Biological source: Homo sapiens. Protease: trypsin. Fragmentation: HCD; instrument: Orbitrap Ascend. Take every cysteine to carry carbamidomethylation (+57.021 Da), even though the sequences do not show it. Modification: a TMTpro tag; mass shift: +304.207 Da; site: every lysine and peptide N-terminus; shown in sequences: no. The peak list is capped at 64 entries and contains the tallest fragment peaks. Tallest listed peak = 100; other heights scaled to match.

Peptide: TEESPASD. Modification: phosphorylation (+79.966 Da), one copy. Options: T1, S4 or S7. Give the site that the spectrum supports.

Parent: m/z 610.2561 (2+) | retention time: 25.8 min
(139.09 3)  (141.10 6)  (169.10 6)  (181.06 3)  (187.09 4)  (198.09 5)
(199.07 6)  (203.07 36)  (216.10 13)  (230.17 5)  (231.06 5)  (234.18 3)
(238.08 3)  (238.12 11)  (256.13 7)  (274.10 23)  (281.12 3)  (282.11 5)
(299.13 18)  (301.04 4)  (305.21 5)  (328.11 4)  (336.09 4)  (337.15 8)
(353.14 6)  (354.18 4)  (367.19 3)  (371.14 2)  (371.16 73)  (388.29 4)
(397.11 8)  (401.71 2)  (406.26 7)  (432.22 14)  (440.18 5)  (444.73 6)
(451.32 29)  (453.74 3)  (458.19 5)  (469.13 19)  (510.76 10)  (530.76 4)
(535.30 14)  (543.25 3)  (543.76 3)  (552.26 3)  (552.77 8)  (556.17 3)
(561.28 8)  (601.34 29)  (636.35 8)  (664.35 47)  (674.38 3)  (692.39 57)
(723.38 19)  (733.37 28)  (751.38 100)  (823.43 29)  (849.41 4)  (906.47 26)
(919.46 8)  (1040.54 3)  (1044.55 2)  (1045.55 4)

The modification is assigned to S7: TEESPAS(+79.97)D. y4 at 469.13, b4 at 751.38 and b6 at 919.46 can be explained by S7 but not by S4. Take y4 at 469.13, b3 at 664.35 and b4 at 751.38: this evidence fits S7 and not T1.

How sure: 99%
Fragment ions:
- 141.10: PA-CO internal
- 169.10: PA internal
- 203.07: y2-H3PO4
- 238.12: SPA-H2O internal
- 256.13: SPA internal
- 274.10: y3-H3PO4
- 301.04: y2
- 305.21: intact tag
- 336.09: PAS(+79.97) internal
- 371.16: y4-H3PO4
- 406.26: b1
- 458.19: y5-H3PO4
- 469.13: y4
- 535.30: b2
- 556.17: y5
- 636.35: a3
- 664.35: b3
- 723.38: a4
- 733.37: b4-H2O
- 751.38: b4
- 919.46: b6